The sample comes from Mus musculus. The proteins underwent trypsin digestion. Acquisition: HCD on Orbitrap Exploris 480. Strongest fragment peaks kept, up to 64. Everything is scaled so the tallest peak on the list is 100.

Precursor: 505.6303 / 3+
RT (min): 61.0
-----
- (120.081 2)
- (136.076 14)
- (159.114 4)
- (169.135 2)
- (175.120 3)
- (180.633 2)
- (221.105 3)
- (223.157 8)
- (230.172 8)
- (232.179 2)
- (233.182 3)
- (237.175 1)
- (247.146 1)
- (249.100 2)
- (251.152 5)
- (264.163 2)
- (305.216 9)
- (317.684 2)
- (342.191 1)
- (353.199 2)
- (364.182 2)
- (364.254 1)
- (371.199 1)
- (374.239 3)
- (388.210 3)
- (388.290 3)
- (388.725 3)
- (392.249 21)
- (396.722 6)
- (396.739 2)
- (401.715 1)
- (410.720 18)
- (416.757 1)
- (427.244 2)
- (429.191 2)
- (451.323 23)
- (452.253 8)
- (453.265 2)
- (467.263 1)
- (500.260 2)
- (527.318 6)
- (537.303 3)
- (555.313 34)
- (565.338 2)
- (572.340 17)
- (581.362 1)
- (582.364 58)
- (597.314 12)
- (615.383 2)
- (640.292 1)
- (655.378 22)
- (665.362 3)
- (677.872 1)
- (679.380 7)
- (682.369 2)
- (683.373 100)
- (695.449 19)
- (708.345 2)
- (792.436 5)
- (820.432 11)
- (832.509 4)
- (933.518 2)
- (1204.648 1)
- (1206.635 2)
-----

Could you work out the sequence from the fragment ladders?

Precursor: m/z 505.6303; charge: 3+; neutral mass: 1513.869 Da.

y series, C-terminal residue first, counted from water plus a proton (19.018):
y1 451.323: +432.305 = K(+304.21)
y2 582.364: +131.041 = M
y3 695.449: +113.085 = L/I
y4 832.509: +137.060 = H
From: last y ion; to: whole peptide (MH+); difference: 682.37 = a gap of unknown composition

b series read N-terminus first; origin at a proton (1.007):
b1 392.249: +391.242 = S with the terminal +304.21
b2 555.313: +163.064 = Y
b3 683.373: +128.060 = Q
b4 820.432: +137.059 = H
b5 933.518: +113.086 = L/I
Going from the last b ion to the whole peptide (MH+ minus water): 563.35 = possibly K(+304.21) + M (order not shown)

Result: (tmtpro)-SYQHIMK(tmtpro), 1513.857 Da (calculated). The ladders do not distinguish L from I.

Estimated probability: 0.99
Ion assignments: 136.08 (imm Y) | 223.16 (int HI-CO) | 251.15 (int HI) | 305.22 (tag ion) | 364.25 (a(1)) | 392.25 (b(1)) | 401.72 (b(4)-H2O++) | 410.72 (b(4)++) | 416.76 (y(4)++) | 429.19 (int YQH) | 451.32 (y(1)) | 467.26 (b(5)++) | 527.32 (a(2)) | 537.30 (b(2)-H2O) | 555.31 (b(2)) | 565.34 (y(2)-NH3) | 582.36 (y(2)) | 655.38 (a(3)) | 665.36 (b(3)-H2O) | 683.37 (b(3)) | 695.45 (y(3)) | 792.44 (a(4)) | 820.43 (b(4)) | 832.51 (y(4)) | 933.52 (b(5))